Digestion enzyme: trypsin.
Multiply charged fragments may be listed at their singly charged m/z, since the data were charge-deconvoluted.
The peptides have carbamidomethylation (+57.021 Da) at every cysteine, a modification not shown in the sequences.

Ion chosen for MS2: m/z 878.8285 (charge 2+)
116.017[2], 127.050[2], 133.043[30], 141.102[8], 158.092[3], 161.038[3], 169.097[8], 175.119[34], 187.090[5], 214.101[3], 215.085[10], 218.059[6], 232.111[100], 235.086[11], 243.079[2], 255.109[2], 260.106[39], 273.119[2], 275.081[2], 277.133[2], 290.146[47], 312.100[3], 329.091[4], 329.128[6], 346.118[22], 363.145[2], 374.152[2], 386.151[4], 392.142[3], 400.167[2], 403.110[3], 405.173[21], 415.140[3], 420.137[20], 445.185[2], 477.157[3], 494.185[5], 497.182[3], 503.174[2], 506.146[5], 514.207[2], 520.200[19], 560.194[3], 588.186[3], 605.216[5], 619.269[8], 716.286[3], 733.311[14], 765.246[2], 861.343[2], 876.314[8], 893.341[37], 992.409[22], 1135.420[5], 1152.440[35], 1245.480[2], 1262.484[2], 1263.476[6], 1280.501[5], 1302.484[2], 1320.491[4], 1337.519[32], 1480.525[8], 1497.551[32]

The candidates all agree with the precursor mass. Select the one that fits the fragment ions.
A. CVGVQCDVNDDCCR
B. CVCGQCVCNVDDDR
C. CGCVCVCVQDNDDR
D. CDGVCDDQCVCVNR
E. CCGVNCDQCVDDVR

Option B. The b and y ion matches total 4 for A, 17 for B, 6 for C, 1 for D and 3 for E.

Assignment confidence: 99%
Fragment ions: a1 at 133.043, y1-17 at 158.092, y1 at 175.119, int(CG) at 218.059, a2 at 232.111, b2 at 260.106, y2-17 at 273.119, int(CN) at 275.081, y2 at 290.146, int(CGQ) at 346.118, int(VCN) at 374.152, a3 at 392.142, y3 at 405.173, b3 at 420.137, int(VCGQ) at 445.185, b4 at 477.157, y4-17 at 503.174, int(CGQC) at 506.146, y4 at 520.200, b5-17 at 588.186, b5 at 605.216, y5 at 619.269, y6-17 at 716.286, y6 at 733.311, b6 at 765.246, y7-17 at 876.314, y7 at 893.341, y8 at 992.409, y9-17 at 1135.420, y9 at 1152.440, y10-18 at 1262.484, y10-17 at 1263.476, y10 at 1280.501, y11-17 at 1320.491, y11 at 1337.519, y12-17 at 1480.525, y12 at 1497.551